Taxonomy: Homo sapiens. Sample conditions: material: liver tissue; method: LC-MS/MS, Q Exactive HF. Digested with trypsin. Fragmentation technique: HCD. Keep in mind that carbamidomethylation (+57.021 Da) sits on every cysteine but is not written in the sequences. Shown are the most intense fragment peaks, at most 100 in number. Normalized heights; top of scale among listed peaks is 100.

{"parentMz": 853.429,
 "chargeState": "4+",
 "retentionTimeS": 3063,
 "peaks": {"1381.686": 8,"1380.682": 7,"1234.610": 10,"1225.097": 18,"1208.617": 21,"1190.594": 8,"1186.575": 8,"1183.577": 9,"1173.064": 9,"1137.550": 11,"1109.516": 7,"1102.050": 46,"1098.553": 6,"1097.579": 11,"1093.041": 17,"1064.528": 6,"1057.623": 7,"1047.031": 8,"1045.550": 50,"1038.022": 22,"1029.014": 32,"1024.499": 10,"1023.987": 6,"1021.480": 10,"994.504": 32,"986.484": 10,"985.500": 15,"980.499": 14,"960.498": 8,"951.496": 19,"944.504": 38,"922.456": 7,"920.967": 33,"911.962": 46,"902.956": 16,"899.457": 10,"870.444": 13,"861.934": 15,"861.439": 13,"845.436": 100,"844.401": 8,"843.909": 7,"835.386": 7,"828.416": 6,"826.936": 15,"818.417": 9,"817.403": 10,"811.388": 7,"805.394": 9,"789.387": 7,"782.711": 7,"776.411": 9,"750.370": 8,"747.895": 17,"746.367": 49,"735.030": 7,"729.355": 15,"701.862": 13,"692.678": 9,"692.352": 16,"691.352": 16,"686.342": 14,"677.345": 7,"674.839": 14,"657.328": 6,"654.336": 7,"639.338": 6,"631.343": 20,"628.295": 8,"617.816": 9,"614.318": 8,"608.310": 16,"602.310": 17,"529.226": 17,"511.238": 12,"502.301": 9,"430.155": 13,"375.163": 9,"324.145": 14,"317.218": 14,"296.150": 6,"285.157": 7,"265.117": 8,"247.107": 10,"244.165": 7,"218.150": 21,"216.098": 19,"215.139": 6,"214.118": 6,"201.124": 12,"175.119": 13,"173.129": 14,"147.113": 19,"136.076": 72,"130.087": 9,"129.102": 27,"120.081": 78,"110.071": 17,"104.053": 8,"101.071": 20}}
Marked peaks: 845.436 y8+, 120.081 imm(F), 136.076 imm(Y), 1045.550 y10+, 746.367 y7+, 911.962 b16-H2O++, 1102.050 b19++, 944.504 y9+, 920.967 b16++, 994.504 b17++, 1029.014 b18-H2O++, 129.102 y1-H2O+, 1038.022 b18++, 1208.617 y11+, 218.150 y2+, 101.071 imm(Q), 631.343 y6+, 147.113 y1+, 216.098 internal SQ, 1225.097 b21-H2O++, 747.895 b12++, 110.071 imm(H), 1093.041 b19-H2O++, 691.352 b11++, 692.352 b18+++, 985.500 b17-H2O++, 861.934 b15-NH3++, 826.936 b14++, 317.218 y3+, 430.155 internal DENA, 870.444 b15++, 861.439 b15-H2O++, 201.124 y2-NH3+, 1097.579 b9+, 1234.610 b10+, 247.107 internal YT-H2O, 818.417 b14-NH3++, 1183.577 b20++, 130.087 y1-NH3+, 617.816 b10++, 502.301 y5+, 776.411 b13++, 750.370 b6+, 1381.686 b11+, 960.498 b8+, 265.117 internal YT, 1190.594 y11-H2O+, 614.318 b16+++, 735.030 b19+++, 789.387 b20+++, 285.157 internal NAV, 828.416 y8-NH3+
Likeliest peptide: FTCRGKPIHHFLGTSTFSQYTVVDENAVAK
Certainty: confident, 99%
Runners-up: none close
PTMs: only the fixed ones | Intensity explained: 70% | Order taken from the database: F1-K6, P7-I8, N26-A27